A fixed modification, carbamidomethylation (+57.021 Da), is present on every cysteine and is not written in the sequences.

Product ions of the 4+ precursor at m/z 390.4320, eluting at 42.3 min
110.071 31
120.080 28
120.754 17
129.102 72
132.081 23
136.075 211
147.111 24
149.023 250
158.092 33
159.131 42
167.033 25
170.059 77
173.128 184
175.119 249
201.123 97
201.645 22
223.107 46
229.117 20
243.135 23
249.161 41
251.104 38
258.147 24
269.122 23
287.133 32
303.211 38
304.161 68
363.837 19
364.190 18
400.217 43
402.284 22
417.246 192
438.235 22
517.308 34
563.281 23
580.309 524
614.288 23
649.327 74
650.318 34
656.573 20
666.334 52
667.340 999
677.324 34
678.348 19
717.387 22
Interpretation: WNHGDMTAEDVKR (confidence 90%)
Modifications: none
Chemical formula: C65H99N21O22S
Precursor error: -0.3 ppm
Explained intensity: 12%
Cleavages seen: 5 of 12
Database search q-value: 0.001
Protein: Dihydroxy-acid dehydratase (ilvD, Q04I44)
Species: Streptococcus pneumoniae
Neutral mass: 1557.699 Da
Order taken from the database: W1-T7, A8-E9
Peak identities:
y1 175.119
y2 303.211
y4 517.308
y1-NH3 158.092
imm H 110.071
y6 717.387
y3 2+ 201.645
y3 402.284

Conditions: Species listed for the study: Streptococcus pneumoniae TIGR4 and Streptococcus pneumoniae D39. The sample: strain: D39; genotype: wild type; material: cell lysate; extract: size-exclusion fractions 4-5, >10 kDa, SDS-PAGE band. Digestion enzyme: trypsin. Recorded on Q Exactive HF.